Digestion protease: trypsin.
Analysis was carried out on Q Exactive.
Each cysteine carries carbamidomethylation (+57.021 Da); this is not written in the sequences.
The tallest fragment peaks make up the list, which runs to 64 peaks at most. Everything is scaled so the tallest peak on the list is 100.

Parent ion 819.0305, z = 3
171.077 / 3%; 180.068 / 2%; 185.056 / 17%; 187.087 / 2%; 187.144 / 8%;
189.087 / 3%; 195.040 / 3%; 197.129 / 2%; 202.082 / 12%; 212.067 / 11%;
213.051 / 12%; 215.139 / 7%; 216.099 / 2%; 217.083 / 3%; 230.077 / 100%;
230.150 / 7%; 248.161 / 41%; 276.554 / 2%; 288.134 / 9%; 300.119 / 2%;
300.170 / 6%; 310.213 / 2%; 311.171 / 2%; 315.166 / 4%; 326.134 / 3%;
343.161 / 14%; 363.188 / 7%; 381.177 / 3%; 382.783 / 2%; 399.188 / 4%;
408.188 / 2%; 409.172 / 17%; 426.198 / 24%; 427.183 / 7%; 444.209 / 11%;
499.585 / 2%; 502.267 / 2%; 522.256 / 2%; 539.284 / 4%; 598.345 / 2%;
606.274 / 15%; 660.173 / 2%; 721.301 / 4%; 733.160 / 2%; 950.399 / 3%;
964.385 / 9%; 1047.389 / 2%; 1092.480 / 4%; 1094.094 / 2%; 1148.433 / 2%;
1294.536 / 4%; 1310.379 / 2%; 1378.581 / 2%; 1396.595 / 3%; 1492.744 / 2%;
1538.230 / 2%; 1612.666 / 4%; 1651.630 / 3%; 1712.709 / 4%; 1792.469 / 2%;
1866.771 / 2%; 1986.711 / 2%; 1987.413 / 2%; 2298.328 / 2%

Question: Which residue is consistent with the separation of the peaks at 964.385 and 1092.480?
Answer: The separation is 128.095, consistent with lysine (K) at residue mass 128.095.

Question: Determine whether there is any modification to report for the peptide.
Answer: Modifications to report: none.

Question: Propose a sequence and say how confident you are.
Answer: DNLTLWTSETSDKNEDNEDTK, firm, 99%

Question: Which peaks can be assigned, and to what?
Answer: y2 (248.16), y3 (363.19), y5 (606.27), y6 (721.30), y8 (964.39), y9 (1092.48), y11 (1294.54), y15 (1712.71), b2 (230.08), b3 (343.16), b4 (444.21), y2-H2O (230.15), b2-H2O (212.07), b2-NH3 (213.05), b3-NH3 (326.13), b4-H2O (426.20), b4-NH3 (427.18), b5-H2O (539.28), a2 (202.08), a3 (315.17), TS-H2O internal (171.08), LT-CO internal (187.14), TS internal (189.09), LT-H2O internal (197.13), LT internal (215.14), SE internal (217.08), WT internal (288.13), LW internal (300.17), TLWT internal (502.27)

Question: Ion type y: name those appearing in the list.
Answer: y2, y3, y5, y6, y8, y9, y11 and y15.